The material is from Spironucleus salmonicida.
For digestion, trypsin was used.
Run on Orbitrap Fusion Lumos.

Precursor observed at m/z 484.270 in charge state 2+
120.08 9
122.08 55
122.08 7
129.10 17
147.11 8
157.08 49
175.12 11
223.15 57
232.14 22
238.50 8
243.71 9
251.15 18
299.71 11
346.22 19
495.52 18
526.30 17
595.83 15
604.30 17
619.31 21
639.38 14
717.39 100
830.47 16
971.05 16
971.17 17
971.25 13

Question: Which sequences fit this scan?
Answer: HIIIGSDGR
ID confidence: firm

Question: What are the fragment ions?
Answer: 175.12 [y1], 223.15 [a2], 232.14 [y2], 251.15 [b2], 346.22 [b3-H2O], 604.30 [y6], 717.39 [y7], 830.47 [y8]

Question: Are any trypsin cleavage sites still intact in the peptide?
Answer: No site was missed.

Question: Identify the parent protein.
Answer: Phosphoacetylglucosamine mutase (SS50377_14999, V6LK31), residues 39 to 47.

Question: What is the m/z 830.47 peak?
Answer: m/z 830.47 corresponds to y8, i.e. the last 8 residues (IIIGSDGR), charge 1+.